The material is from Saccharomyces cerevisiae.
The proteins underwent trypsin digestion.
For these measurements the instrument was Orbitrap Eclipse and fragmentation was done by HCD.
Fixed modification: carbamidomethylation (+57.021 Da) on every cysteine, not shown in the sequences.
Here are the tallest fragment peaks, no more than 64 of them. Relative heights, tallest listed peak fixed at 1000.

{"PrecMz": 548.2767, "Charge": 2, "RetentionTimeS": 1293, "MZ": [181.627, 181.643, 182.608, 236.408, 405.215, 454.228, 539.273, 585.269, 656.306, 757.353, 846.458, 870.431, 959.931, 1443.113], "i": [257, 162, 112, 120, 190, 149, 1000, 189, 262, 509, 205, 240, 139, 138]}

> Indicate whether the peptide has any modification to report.
No reportable modification.

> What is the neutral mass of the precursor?
In daltons, 1094.539, from (m/z − 1.00728) × 2.

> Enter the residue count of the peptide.
10 amino acid residues.

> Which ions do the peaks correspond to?
- 454.228: y4
- 585.269: y5
- 656.306: y6
- 757.353: y7
- 870.431: y8
- 539.273: precursor-18(2+)

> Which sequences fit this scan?
1. QPITAMYGSK (prob. 99%)

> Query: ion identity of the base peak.
The ion at m/z 539.273 is precursor-18(2+), corresponding to the whole peptide after loss of water.

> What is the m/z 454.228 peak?
Ion y4 is the peak at m/z 454.228: the last 4 residues (YGSK), charge 1+.